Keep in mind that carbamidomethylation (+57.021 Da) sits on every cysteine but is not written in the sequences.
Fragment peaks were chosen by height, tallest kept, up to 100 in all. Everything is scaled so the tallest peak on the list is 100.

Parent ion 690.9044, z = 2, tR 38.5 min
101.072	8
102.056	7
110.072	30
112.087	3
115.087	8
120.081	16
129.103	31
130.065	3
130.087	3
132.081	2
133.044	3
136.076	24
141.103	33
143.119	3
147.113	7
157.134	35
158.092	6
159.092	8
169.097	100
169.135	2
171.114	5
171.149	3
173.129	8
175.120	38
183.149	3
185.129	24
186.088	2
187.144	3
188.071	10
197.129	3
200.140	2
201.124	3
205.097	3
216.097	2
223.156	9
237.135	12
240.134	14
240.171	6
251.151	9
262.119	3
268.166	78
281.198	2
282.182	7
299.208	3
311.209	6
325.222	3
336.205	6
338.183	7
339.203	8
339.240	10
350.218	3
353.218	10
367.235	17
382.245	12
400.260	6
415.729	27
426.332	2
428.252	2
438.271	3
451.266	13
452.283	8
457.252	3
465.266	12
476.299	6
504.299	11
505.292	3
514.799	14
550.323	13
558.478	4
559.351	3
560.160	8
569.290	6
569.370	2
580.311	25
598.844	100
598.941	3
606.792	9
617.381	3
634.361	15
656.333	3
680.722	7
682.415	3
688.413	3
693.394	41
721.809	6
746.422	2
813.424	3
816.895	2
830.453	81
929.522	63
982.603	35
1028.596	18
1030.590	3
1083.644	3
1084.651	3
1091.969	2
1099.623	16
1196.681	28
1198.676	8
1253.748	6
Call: IAPAVVHIELYR
How sure: near certain, 99%
Also possible: none found
Mods: none
Monoisotopic mass: 1379.7925 Da
Intensity explained: 75%
Bond coverage: 11 of 11
Precursor neutral mass: 1379.794 Da
Peaks accounted for: {"102.056": "immonium E", "110.072": "immonium H", "112.087": "immonium R-17", "136.076": "immonium Y", "141.103": "int(AP-28)", "143.119": "int(AV-28)", "157.134": "a2", "158.092": "y1-17", "169.097": "int(AP)", "171.114": "int(AV)", "175.120": "y1", "185.129": "b2", "223.156": "int(HI-28)", "237.135": "int(VH)", "240.134": "int(APA)", "251.151": "int(HI)", "268.166": "int(PAV)", "282.182": "b3", "325.222": "a4", "336.205": "int(VVH)", "338.183": "y2", "339.203": "int(APAV)", "350.218": "int(VHI)", "353.218": "b4", "367.235": "int(PAVV)", "415.729": "y6^2+", "451.266": "y3", "452.283": "b5", "465.266": "y7^2+", "514.799": "y8^2+", "550.323": "y9^2+", "580.311": "y4", "598.844": "y10^2+", "617.381": "int(PAVVHI)", "634.361": "y11^2+", "688.413": "b7", "693.394": "y5", "813.424": "y6-17", "830.453": "y6", "929.522": "y7", "1028.596": "y8", "1099.623": "y9", "1196.681": "y10"}

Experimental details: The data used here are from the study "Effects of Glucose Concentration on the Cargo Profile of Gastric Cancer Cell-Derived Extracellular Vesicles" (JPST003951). The sample originates from Mus musculus. Sample conditions: strain: GAN-KP gastric cancer cells; material: extracellular vesicles from conditioned medium. The enzyme used for digestion was trypsin. Measured on Q Exactive.